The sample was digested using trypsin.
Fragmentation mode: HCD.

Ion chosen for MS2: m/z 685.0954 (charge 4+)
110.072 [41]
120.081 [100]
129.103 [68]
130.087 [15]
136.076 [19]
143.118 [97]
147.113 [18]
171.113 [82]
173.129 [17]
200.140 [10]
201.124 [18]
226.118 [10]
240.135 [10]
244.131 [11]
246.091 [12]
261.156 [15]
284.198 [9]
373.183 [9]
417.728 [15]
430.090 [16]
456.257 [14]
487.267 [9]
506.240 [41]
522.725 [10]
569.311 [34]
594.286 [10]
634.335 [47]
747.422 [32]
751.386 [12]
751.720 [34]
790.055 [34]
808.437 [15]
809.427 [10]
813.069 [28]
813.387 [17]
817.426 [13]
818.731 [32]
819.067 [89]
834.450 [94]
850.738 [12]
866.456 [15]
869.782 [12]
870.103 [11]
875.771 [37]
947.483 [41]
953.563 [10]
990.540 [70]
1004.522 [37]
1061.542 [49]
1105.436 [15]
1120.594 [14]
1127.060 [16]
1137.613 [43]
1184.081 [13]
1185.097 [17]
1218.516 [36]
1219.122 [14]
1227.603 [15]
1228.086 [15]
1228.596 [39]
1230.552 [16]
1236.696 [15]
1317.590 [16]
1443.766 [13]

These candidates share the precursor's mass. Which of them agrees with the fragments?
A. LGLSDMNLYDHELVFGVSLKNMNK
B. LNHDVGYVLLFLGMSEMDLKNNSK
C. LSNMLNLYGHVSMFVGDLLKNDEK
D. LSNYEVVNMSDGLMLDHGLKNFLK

A, peptide LGLSDMNLYDHELVFGVSLKNMNK. In terms of matched b and y ions, the counts are 19 for A, 1 for B, 3 for C and 3 for D.

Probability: 99%
Peak identities:
F immonium	120.081
a2	143.118
y7	834.450
y21^3 M+1	819.067
b2	171.113
y9	990.540
y1-H2O	129.103
y5	634.335
y10	1137.613
H immonium	110.072
y16^2	947.483
y4	506.240
y10^2	569.311
y6	747.422
y21^3	818.731
Y immonium	136.076
y1	147.113
internal LS	201.124
internal LS-CO	173.129
y2	261.156
y1-NH3	130.087
y11	1236.696
y14^2	808.437
y21^2	1227.603
y7^2	417.728
y10-NH3	1120.594
y7-NH3	817.426
y20^2	1184.081
y19^3	751.386
internal MN	246.091
y2-NH3	244.131
b3	284.198
y9-NH3^2	487.267